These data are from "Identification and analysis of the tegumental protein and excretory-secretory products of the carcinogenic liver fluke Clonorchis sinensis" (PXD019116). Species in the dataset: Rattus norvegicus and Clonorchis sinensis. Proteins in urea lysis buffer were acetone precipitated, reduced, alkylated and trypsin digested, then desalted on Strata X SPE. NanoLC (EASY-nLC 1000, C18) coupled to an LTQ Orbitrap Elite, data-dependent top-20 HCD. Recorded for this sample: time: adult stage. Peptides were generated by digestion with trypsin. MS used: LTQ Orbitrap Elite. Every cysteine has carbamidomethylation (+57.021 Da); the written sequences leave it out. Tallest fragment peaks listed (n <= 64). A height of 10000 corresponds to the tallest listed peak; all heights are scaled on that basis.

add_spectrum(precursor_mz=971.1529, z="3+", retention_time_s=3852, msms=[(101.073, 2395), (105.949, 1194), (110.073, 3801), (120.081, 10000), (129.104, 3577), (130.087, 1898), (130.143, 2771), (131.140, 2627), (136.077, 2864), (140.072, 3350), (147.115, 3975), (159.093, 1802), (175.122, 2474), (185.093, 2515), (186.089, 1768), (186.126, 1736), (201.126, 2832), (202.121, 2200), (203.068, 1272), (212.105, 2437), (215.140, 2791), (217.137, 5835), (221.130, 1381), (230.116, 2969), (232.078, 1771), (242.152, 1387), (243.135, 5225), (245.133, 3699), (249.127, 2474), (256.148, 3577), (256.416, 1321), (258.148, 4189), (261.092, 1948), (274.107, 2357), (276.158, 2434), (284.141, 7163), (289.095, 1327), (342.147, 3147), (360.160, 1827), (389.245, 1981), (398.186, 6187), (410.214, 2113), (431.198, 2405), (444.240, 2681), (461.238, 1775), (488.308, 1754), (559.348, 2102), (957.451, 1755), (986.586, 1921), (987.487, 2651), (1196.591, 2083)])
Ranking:
  QTFADSILEMLQCASDDGKLEAVLEK: good, 90%
Mods: only the fixed ones; Elemental formula: C124H203N31O45S2; Calculated monoisotopic mass: 2910.3991 Da; Mass error: +13.0 ppm; Intensity explained: 37%; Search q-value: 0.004; Protein: Myoglobin (CSKR_112293, Q8T6J8); Location: 70-95; Species: Clonorchis sinensis; Peptide ends: one end was not made by the enzyme; Order not shown by the fragments: Q1-T2, F3-D17, G18-E21
Interpreted peaks: 101.073 = a1+; 120.081 = imm F; 129.104 = y1-H2O+; 130.087 = y1-NH3+; 147.115 = y1+; 202.121 = a2+; 212.105 = b2-H2O+; 230.116 = b2+; 258.148 = y2-H2O+; 274.107 = internal ADS; 276.158 = y2+; 360.160 = b3-NH3+; 389.245 = y3+; 431.198 = b4-NH3+; 488.308 = y4+; 559.348 = y5+; 986.586 = y9+; 987.487 = b9-H2O+